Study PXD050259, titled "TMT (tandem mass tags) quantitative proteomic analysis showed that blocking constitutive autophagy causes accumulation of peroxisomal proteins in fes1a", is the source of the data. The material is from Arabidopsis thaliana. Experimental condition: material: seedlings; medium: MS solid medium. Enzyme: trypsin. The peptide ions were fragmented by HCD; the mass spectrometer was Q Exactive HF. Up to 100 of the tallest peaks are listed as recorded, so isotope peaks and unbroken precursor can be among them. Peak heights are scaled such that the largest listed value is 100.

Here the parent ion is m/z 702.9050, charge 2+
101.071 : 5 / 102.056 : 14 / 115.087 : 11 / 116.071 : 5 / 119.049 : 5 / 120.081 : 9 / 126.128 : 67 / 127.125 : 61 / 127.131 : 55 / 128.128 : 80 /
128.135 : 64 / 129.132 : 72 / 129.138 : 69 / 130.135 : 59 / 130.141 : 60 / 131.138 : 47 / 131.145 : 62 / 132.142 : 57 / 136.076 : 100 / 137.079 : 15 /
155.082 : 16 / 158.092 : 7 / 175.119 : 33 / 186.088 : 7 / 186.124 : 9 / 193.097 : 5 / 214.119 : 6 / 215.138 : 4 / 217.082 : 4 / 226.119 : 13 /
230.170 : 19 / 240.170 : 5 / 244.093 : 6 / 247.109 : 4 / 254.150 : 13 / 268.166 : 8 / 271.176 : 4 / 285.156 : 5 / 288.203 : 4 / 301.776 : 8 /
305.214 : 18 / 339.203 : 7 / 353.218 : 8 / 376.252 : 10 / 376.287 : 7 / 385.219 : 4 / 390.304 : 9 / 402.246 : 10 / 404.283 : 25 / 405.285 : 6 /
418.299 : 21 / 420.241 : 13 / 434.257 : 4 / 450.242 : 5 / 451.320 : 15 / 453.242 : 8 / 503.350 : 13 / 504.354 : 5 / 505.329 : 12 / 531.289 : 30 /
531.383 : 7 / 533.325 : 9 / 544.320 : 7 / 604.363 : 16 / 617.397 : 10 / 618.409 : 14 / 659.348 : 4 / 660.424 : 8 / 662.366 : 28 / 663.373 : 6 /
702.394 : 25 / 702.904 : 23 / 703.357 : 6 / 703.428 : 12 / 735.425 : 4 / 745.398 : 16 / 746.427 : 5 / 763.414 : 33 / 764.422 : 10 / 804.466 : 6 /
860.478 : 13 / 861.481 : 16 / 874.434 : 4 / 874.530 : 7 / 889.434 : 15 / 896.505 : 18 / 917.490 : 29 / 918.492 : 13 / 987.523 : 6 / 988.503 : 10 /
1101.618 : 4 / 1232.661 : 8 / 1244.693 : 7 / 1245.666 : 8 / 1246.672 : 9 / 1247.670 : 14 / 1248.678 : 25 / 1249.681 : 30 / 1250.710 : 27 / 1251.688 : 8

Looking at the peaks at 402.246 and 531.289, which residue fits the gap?
gap=129.043; residue=glutamate (E); residue mass=129.043

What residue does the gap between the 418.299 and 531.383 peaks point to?
Gap of 113.084 observed, consistent with residue mass 113.084 for leucine or isoleucine (L/I).

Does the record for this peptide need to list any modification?
Yes. Modification(s): a TMTpro tag on the N-terminus.

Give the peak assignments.
175.119 → y1 +R
288.203 → y2 +L
402.246 → y3 +N
531.289 → y4 +E
874.434 → y7 +EVD
987.523 → y8 +L
418.299 → b1 +[+304.2071]-L
531.383 → b2 +L
660.424 → b3 +E
874.530 → b5 +VD
158.092 → y1-NH3
271.176 → y2-NH3
385.219 → y3-NH3
390.304 → a1
702.904 → prec 2+
102.056 → immonium E
305.214 → cleaved tag
126.128 → tag reporter
127.125 → tag reporter
127.131 → tag reporter
128.128 → tag reporter
128.135 → tag reporter
129.132 → tag reporter
129.138 → tag reporter
130.135 → tag reporter
130.141 → tag reporter
131.138 → tag reporter
131.145 → tag reporter
132.142 → tag reporter

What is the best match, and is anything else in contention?
[+304.2071]-LLEVDENLR (very high)

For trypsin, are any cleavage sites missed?
No missed cleavages.